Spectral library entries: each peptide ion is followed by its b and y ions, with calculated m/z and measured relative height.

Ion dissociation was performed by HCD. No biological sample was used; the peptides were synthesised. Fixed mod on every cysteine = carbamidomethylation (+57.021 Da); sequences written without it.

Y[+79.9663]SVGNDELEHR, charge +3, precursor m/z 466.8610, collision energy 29
<peaks>
(175.119, 18.99%) (y1)
(277.656, 2.00%) (y4²⁺)
(312.178, 27.00%) (y2)
(331.069, 16.00%) (b2)
(342.177, 2.00%) (y5²⁺)
(399.691, 9.00%) (y6²⁺)
(441.220, 30.00%) (y3)
(456.712, 15.00%) (y7²⁺)
(485.223, 100.00%) (y8²⁺)
(534.757, 37.01%) (y9²⁺)
(554.305, 33.01%) (y4)
(578.273, 23.00%) (y10²⁺)
(683.347, 15.00%) (y5)
(798.374, 24.00%) (y6)
(912.417, 7.00%) (y7)
(969.438, 28.00%) (y8)
</peaks>

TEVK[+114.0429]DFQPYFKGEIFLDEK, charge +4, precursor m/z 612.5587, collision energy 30
<peaks>
(147.113, 8.00%) (y1)
(231.098, 45.00%) (b2)
(276.155, 18.99%) (y2)
(326.171, 2.00%) (y5²⁺)
(330.166, 6.00%) (b3)
(391.182, 8.00%) (y3)
(417.703, 6.00%) (b6²⁺)
(481.733, 4.00%) (b7²⁺)
(495.926, 13.00%) (y12³⁺)
(504.266, 7.00%) (y4)
(539.793, 4.00%) (y9²⁺)
(572.304, 4.00%) (b4)
(613.327, 29.00%) (y10²⁺)
(651.335, 11.00%) (y5)
(687.331, 6.00%) (b5)
(694.858, 12.00%) (y11²⁺)
(706.690, 4.00%) (y16³⁺)
(739.712, 11.00%) (y17³⁺)
(743.385, 100.00%) (y12²⁺)
(764.419, 5.00%) (y6)
(807.414, 3.00%) (y13²⁺)
(834.399, 8.00%) (b6)
(893.461, 2.00%) (y7)
(938.462, 5.00%) (y15²⁺)
(950.483, 25.00%) (y8)
(962.458, 4.00%) (b7)
(1078.578, 6.00%) (y9)
(1225.646, 7.00%) (y10)
(1388.710, 2.00%) (y11)
</peaks>

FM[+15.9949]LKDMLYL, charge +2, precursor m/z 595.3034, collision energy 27
<peaks>
(132.102, 26.00%) (y1)
(295.111, 17.00%) (b2)
(295.165, 58.01%) (y2)
(391.682, 3.00%) (b6²⁺)
(408.195, 8.00%) (b3)
(448.224, 6.00%) (b7²⁺)
(529.756, 5.00%) (b8²⁺)
(536.290, 3.00%) (b4)
(651.317, 12.00%) (b5)
(782.358, 22.00%) (b6)
(895.442, 100.00%) (b7)
(1042.531, 2.00%) (y8)
(1058.505, 24.00%) (b8)
</peaks>

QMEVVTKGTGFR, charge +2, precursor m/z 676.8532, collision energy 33
<peaks>
(175.119, 14.00%) (y1)
(260.106, 23.00%) (b2)
(322.187, 3.00%) (y2)
(333.190, 3.00%) (y6²⁺)
(379.209, 6.00%) (y3)
(383.714, 6.00%) (y7²⁺)
(389.149, 31.01%) (b3)
(433.248, 10.00%) (y8²⁺)
(480.257, 7.00%) (y4)
(482.782, 9.00%) (y9²⁺)
(488.217, 13.00%) (b4)
(537.278, 60.99%) (y5)
(547.304, 11.00%) (y10²⁺)
(587.286, 2.00%) (b5)
(612.824, 10.00%) (y11²⁺)
(665.373, 38.99%) (y6)
(688.333, 1.00%) (b6)
(766.421, 100.00%) (y7)
(865.489, 79.98%) (y8)
(964.557, 36.01%) (y9)
(1093.600, 47.00%) (y10)
(1224.641, 6.00%) (y11)
</peaks>